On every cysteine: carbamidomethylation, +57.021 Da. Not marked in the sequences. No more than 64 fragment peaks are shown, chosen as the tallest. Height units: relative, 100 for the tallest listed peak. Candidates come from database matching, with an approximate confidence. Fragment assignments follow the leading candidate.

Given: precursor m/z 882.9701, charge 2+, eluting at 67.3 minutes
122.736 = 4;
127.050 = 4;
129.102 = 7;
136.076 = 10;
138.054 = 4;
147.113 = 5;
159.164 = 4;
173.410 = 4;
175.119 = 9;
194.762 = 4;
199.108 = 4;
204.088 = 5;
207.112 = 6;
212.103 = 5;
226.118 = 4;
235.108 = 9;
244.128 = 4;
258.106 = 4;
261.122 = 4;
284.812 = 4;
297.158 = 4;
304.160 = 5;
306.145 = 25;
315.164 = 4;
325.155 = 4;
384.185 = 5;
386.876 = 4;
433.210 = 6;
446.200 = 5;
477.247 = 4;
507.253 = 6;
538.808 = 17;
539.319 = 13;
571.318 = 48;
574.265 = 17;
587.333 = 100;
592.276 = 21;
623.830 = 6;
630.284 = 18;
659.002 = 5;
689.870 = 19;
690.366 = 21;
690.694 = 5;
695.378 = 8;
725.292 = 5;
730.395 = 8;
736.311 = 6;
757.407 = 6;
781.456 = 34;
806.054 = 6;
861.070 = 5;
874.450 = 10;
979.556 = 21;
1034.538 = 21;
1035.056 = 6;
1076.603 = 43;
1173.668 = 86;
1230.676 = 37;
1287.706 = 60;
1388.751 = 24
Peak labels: 136.08 imm Y | 175.12 y1 | 199.11 int. PT | 207.11 a2 | 212.10 int. GGP | 226.12 int. AAT-H2O | 235.11 b2 | 244.13 int. AAT | 304.16 y2 | 306.15 b3 | 315.16 int. AAAT | 538.81 y10 2+ | 571.32 y5 | 574.27 b7-H2O | 587.33 y11 2+ | 592.28 b7 | 730.40 y15 2+ | 757.41 y16-NH3 2+ | 781.46 y7 | 874.45 precursor-NH3 2+ | 979.56 y9 | 1076.60 y10 | 1173.67 y11 | 1230.68 y12 | 1287.71 y13 | 1388.75 y14
Putative peptide: YAAATGGPPPTPLPGLER - very strong, 99%
Precursor error: +2.8 ppm
Backbone bonds with an ion: 12 of 17
From protein: Zinc finger protein GLI2 (GLI2, P10070)
Location: 893-910
Observed mass: 1763.926 Da
Order not shown by the fragments: Y1-A2, P10-T11, P12-L13, P14-L16

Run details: Biological source: Homo sapiens. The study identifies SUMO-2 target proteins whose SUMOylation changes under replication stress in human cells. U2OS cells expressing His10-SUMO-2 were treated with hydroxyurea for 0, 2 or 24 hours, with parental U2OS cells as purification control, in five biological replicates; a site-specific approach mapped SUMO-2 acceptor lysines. Sample conditions: strain: U2OS; treatment: hydroxyurea; time: 24 h; extract: His10-SUMO-2 conjugate purification (denaturing). Protease: trypsin. Fragmentation was carried out by HCD.